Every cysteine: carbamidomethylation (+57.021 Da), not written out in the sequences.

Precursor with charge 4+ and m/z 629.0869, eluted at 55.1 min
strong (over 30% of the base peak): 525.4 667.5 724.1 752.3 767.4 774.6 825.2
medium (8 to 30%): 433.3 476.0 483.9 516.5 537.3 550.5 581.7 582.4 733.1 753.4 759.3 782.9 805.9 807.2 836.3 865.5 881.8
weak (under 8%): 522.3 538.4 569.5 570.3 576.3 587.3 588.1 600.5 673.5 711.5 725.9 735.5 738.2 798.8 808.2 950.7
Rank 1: HNVADSQITTIGNLVPQKTYSVK (90%)
PTMs: none | Chemical formula: C110H181N31O36 | Theoretical neutral mass: 2512.3286 Da | Error: -4.0 ppm | Bond coverage: 8 of 22 | Measured neutral mass: 2512.318 Da
Peak labels: 476.0 (y8++); 667.5 (y12++); 724.1 (y13++); 774.6 (y14++); 825.2 (y15++); 550.5 (y15+++); 881.8 (y16++); 537.3 (b5); 752.3 (b7); 865.5 (b8); 433.3 (b8++); 483.9 (b9++); 733.1 (b14++); 782.9 (b15++); 753.4 (b7 isotope)

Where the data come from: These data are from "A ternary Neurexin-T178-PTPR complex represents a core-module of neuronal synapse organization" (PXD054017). Organisms in this study: Mus musculus and Rattus norvegicus. Experimental condition: material: brain membrane fraction; treatment: affinity purification with anti-NRX1-3; method: Orbitrap Elite, CID top10. The digesting enzyme was trypsin. Fragmentation by CID. Fragments were measured at unit resolution, so match them within 0.5 m/z.